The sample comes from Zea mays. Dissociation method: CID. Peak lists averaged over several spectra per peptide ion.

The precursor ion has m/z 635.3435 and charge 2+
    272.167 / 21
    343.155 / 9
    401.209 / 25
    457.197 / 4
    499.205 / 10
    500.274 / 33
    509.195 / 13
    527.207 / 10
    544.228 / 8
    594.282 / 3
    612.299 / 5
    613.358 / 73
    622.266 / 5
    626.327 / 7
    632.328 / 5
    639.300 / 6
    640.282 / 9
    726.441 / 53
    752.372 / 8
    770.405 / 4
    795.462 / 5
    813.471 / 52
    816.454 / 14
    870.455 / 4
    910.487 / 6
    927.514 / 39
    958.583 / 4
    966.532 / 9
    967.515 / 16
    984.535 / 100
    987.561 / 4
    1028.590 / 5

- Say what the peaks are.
  y2 +PR 272.167
y3 +E 401.209
y4 +V 500.274
y5 +L 613.358
y6 +L 726.441
y7 +S 813.471
y8 +N 927.514
y9 +G 984.535
b4 343.155
b5 +N 457.197
b6 +S 544.228
y7-H2O 795.462
y8-NH3 910.487
y9-H2O 966.532
y9-NH3 967.515
b6-NH3 527.207
b7-H2O 639.300
b7-NH3 640.282
precursor-H2O 2+ 626.327

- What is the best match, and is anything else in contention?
    DGIGNSLLVEPR (very high, 99%)